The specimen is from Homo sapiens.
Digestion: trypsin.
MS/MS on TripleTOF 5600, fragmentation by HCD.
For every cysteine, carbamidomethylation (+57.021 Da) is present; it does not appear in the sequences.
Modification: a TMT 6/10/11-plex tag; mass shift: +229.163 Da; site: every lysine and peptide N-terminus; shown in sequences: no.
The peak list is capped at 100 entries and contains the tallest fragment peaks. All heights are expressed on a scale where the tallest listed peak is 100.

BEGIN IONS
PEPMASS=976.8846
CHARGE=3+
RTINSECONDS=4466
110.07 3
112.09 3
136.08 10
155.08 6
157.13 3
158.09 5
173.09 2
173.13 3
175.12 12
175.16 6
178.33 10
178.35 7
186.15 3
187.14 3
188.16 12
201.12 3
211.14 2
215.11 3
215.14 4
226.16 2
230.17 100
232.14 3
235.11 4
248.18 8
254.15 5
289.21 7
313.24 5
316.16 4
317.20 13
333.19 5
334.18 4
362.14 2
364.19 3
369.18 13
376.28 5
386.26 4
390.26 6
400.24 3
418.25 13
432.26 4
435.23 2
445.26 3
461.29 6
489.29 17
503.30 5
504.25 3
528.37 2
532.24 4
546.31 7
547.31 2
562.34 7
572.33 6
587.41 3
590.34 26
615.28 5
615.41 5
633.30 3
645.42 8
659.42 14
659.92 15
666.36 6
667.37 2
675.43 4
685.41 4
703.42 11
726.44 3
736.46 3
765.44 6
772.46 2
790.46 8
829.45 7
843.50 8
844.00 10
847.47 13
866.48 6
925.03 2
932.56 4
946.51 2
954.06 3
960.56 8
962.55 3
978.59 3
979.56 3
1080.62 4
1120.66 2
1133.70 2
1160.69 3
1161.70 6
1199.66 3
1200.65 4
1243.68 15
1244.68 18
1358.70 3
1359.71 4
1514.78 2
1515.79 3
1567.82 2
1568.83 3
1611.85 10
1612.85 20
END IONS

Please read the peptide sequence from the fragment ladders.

The precursor m/z of 976.8846 at charge 3+ translates to a neutral mass of 2927.632 Da.

Beginning at water plus a proton (19.018), read the y ions from the C-terminus:
y1 175.12: +156.10 = R
y2 232.14: +57.02 = G
y3 333.19: +101.05 = T
y4 432.26: +99.07 = V
y5 503.30: +71.04 = A
y6 666.36: +163.06 = Y
y8 866.48: +200.12 = a mass that would fit L/I + S, or T + V
y9 979.56: +113.08 = L/I
y10 1080.62: +101.06 = T
y11 1243.68: +163.06 = Y
y12 1358.70: +115.02 = D
y14 1514.78: +156.08 = a mass that would fit G + V
y15 1611.85: +97.07 = P
Spacing between the final y ion and MH+: 1316.79 = an unresolved gap

Series: b; read from: N-terminus; start: a proton (1.007):
b1 317.20: +316.19 = S with the terminal +229.16
b2 418.25: +101.05 = T
b3 489.29: +71.04 = A
b4 590.34: +101.05 = T
b5 703.42: +113.08 = L/I
b6 790.46: +87.04 = S
b7 847.47: +57.01 = G
b8 960.56: +113.09 = L/I

Between the cleavages of b 960.56 and y 1611.85, by the precursor mass: 357.24 = K(+229.16)

So far the sequence reads STATLSGLKP{156.08}DYTL{200.12}YAVTGR, with masses in place of the unread parts. L is written for L/I.

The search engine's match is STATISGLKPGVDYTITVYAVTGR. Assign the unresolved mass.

GV weighs 156.090, for the gap of 156.08.
TV weighs 200.116, for the gap of 200.12.
Calculated mass 2927.637 Da; observed 2927.632 Da.

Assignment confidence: 99%
Peak assignments: y_1 (175.12) | y_2 (232.14) | y_3 (333.19) | y_4 (432.26) | y_5 (503.30) | y_6 (666.36) | y_8 (866.48) | y_9 (979.56) | y_10 (1080.62) | y_11 (1243.68) | y_12 (1358.70) | y_14 (1514.78) | y_15 (1611.85) | b_1 (317.20) | b_2 (418.25) | b_3 (489.29) | b_4 (590.34) | b_5 (703.42) | b_6 (790.46) | b_7 (847.47) | b_8 (960.56) | b_9(2+) (659.42) | b_11(2+) (736.46) | b_13(2+) (843.50) | b_14(2+) (925.03) | y_1-NH3 (158.09) | y_2-NH3 (215.11) | y_3-NH3 (316.16) | b_2-H2O (400.24) | b_4-H2O (572.33) | b_5-H2O (685.41) | a_1 (289.21) | a_2 (390.26) | a_3 (461.29) | a_4 (562.34) | a_5 (675.43) | a_8 (932.56) | int(PG) (155.08) | int(TA) (173.09) | int(IS-CO) (173.13) | int(TI-CO) (187.14) | int(IS) (201.12) | int(TI) (215.14) | int(YA) (235.11) | int(PGV) (254.15) | int(VYA) (334.18) | int(TVY) (364.19) | int(PGVD) (369.18) | int(TVYA) (435.23) | int(GLK) (528.37) | int(PGVDY) (532.24) | int(SGLK) (615.41) | immonium R-NH3 (112.09) | immonium Y (136.08) | cleaved tag (230.17) | b_9(2+) M+1 (659.92) | b_13(2+) M+1 (844.00) | y_11 M+1 (1244.68) | y_12 M+1 (1359.71) | y_14 M+1 (1515.79) | y_15 M+1 (1612.85)